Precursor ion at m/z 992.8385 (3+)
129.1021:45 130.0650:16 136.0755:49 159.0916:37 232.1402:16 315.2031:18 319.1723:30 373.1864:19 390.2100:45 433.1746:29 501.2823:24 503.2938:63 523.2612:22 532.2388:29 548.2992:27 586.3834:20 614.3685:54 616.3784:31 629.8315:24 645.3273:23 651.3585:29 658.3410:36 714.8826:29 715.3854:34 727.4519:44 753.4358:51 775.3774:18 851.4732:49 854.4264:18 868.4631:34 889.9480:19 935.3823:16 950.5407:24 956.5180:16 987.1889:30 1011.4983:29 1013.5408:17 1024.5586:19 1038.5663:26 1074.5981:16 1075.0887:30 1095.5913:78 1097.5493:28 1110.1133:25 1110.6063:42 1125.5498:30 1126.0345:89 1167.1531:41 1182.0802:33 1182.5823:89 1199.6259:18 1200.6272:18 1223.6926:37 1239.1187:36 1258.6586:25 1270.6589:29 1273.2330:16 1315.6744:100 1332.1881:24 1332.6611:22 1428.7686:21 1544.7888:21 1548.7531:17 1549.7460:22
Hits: {"KSVWILGGDGWAYDIGYGGLDHILASGR": 0.99}
Formula: C137H202N36O39 | Precursor error: +0.2 ppm | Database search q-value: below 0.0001 | Protein match: Pyruvate flavodoxin/ferredoxin oxidoreductase domain protein (Amuc_0799, B2UQ98) | Protein positions: 973-1000 | Species: Akkermansia muciniphila | Neutral mass: 2975.494 Da
Ion assignments:
129.1021 45 ?
130.0650 16 ?
136.0755 49 immonium Y
159.0916 37 immonium W
232.1402 16 y2
315.2031 18 b3
319.1723 30 y3
373.1864 19 y4-NH3
390.2100 45 y4
433.1746 29 ?
501.2823 24 b4
503.2938 63 y5
523.2612 22 ?
532.2388 29 ?
548.2992 27 y11++
586.3834 20 ?
614.3685 54 b5
616.3784 31 y6
629.8315 24 y12++
645.3273 23 ?
651.3585 29 ?
658.3410 36 y13++
714.8826 29 y14++
715.3854 34 y14++ isotope
727.4519 44 b6
753.4358 51 y7
775.3774 18 ?
851.4732 49 ?
854.4264 18 ?
868.4631 34 y8
889.9480 19 ?
935.3823 16 ?
950.5407 24 ?
956.5180 16 b9
987.1889 30 ?
1011.4983 29 ?
1013.5408 17 b10
1024.5586 19 ?
1038.5663 26 y10
1074.5981 16 ?
1075.0887 30 ?
1095.5913 78 y11
1097.5493 28 ?
1110.1133 25 ?
1110.6063 42 ?
1125.5498 30 ?
1126.0345 89 ?
1167.1531 41 ?
1182.0802 33 y23++
1182.5823 89 y23++ isotope
1199.6259 18 b11
1200.6272 18 b11 isotope
1223.6926 37 ?
1239.1187 36 ?
1258.6586 25 y12
1270.6589 29 b12
1273.2330 16 ?
1315.6744 100 y13
1332.1881 24 ?
1332.6611 22 ?
1428.7686 21 y14
1544.7888 21 ?
1548.7531 17 b14
1549.7460 22 b14 isotope
Another precursor seems to contribute: ATMEVILATKIEGLGAEADLVTVKAGYGR [z=3] - b4 = 433.1746; y5 = 523.2612; b6 = 645.3273; y6 = 651.3585; y8 = 851.4732; y9 = 950.5407

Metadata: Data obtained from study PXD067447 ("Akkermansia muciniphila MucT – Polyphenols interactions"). Biological source: Akkermansia muciniphila ATCC BAA-835. Experimental condition: strain: MucT (ATCC BAA-835); material: cells; medium: basal medium; treatment: vehicle control; time: 21 h. Enzyme: trypsin. MS2 spectra: HCD, acquired on Orbitrap Exploris 480.